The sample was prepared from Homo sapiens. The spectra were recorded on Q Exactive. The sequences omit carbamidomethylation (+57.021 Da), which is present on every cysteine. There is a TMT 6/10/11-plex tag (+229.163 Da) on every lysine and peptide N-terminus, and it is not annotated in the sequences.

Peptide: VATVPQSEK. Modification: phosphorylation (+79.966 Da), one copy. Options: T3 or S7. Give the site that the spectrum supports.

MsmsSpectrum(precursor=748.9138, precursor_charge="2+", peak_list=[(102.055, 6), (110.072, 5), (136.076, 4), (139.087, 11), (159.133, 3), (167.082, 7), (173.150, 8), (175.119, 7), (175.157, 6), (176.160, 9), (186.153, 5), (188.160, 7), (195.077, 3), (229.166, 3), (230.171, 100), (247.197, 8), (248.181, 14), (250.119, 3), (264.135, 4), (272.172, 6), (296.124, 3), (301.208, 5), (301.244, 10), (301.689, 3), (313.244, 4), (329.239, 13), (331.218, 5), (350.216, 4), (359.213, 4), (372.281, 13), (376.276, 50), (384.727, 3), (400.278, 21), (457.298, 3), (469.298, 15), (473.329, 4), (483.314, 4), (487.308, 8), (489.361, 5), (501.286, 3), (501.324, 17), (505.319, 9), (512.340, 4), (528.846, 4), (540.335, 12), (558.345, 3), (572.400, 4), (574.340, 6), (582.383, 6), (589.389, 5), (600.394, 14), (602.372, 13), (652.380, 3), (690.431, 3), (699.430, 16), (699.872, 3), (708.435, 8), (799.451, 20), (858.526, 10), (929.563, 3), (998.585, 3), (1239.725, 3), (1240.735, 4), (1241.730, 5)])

Localized to S7: VATVPQS[Phospho]EK. Placement on S7 fits b3 at 501.324 and b4 at 600.394; placement on T3 does not.

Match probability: 0.90
Fragment matches: tag ion = 230.171 | y1 = 376.276 | b2 = 400.278 | y5-H3PO4 = 799.451 | b3 = 501.324 | b4 = 600.394 | b1 = 329.239 | a2 = 372.281 | a1 = 301.244 | y2 = 505.319 | y2-H2O = 487.308 | y3-H3PO4 = 574.340 | b4-H2O = 582.383 | E immonium = 102.055 | a3 = 473.329 | b3-H2O = 483.314 | a4 = 572.400